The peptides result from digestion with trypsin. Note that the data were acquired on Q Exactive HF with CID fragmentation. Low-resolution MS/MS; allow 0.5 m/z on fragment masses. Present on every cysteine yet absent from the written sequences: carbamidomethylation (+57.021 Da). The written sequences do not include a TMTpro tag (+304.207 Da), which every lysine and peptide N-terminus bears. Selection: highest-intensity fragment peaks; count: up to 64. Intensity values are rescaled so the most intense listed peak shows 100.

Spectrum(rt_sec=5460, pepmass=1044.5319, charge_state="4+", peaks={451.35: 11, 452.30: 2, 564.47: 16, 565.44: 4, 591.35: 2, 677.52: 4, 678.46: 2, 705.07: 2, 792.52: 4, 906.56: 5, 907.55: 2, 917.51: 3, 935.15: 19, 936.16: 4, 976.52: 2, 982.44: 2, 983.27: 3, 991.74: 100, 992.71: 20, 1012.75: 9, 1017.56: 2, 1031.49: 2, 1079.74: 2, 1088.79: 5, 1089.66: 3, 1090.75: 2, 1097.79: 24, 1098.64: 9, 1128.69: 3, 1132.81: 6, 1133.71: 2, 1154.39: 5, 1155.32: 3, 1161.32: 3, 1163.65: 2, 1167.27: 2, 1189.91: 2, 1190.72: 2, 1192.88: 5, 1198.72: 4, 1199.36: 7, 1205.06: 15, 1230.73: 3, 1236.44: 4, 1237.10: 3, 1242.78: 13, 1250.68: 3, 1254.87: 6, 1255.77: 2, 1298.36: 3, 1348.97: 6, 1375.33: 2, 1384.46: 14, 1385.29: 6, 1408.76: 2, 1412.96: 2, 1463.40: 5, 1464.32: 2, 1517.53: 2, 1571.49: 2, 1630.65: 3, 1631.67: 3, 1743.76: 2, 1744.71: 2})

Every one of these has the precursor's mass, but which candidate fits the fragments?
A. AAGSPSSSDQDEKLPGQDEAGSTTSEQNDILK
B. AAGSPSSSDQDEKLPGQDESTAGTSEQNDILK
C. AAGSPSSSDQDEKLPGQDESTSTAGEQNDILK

The peptide is AAGSPSSSDQDEKLPGQDESTAGTSEQNDILK (B). For the b and y ions, the match counts are 20 for A, 25 for B and 19 for C.

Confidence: confident
Labelled peaks: 451.35 [y1+], 452.30 [y1+ M+1], 564.47 [y2+], 565.44 [y2+ M+1], 591.35 [b4+], 677.52 [y3+], 678.46 [y3+ M+1], 705.07 [y10++], 792.52 [y4+], 906.56 [y5+], 907.55 [y5+ M+1], 935.15 [b13++], 991.74 [b14++], 1017.56 [y6-NH3+], 1097.79 [y18++], 1132.81 [b17++], 1154.39 [y19++], 1163.65 [y7+], 1250.68 [y8+], 1254.87 [b19++], 1298.36 [b20++], 1384.46 [b22++], 1408.76 [y10+], 1412.96 [b23++], 1463.40 [b24++], 1571.49 [b26++]